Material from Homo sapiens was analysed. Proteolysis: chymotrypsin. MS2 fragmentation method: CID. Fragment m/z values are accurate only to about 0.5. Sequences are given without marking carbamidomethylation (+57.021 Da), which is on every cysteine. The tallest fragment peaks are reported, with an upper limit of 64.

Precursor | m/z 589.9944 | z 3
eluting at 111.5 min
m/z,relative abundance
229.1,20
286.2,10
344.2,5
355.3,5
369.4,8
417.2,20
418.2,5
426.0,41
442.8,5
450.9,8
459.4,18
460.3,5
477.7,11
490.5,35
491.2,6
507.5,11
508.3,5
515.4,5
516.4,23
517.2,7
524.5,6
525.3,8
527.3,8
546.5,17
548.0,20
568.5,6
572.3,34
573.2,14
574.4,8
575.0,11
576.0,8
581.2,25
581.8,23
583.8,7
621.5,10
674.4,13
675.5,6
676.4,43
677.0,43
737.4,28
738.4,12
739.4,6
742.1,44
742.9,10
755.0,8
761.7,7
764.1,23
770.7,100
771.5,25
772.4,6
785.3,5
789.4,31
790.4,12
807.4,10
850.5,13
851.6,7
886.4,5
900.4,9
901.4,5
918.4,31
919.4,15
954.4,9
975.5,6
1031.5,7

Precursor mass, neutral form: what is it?
Evaluating 3 × (m/z − 1.00728) gives 1766.961 Da.

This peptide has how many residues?
Length: 16 residues.

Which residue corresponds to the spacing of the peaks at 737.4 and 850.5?
Delta = 113.1; match: leucine or isoleucine (L/I) (residue mass 113.1).

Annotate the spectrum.
229.1 (y2) | 286.2 (y3) | 417.2 (y4) | 674.4 (y6) | 789.4 (y7) | 918.4 (y8) | 1031.5 (y9) | 516.4 (y9^2) | 621.5 (y11^2) | 764.1 (y14^2) | 355.3 (b3) | 527.3 (b5) | 737.4 (b7) | 369.4 (b7^2) | 850.5 (b8) | 426.0 (b8^2) | 490.5 (b9^2) | 548.0 (b10^2) | 676.4 (b12^2) | 742.1 (b13^2) | 770.7 (b14^2) | 507.5 (y9-H2O^2) | 755.0 (y14-H2O^2) | 546.5 (b15^3 or y15-H2O^3) | 418.2 (y4 iso1) | 675.5 (y6 iso1) | 738.4 (b7 iso1) | 790.4 (y7 iso1) | 851.6 (b8 iso1) | 919.4 (y8 iso1)

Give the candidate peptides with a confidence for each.
IKIGDPLLEDTRMGPL
Estimated confidence: 99%
Runners-up: n/a

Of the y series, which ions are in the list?
y2, y3, y4, y6, y7, y8, y9, y11 and y14.

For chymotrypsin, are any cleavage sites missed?
The sequence shows 2: after L7 and L8.

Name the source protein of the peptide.
4-trimethylaminobutyraldehyde dehydrogenase (ALDH9A1, P49189), residues 315 to 330.

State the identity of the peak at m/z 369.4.
The ion observed at m/z 369.4 is b7^2. It represents the first 7 residues (IKIGDPL), charge 2+.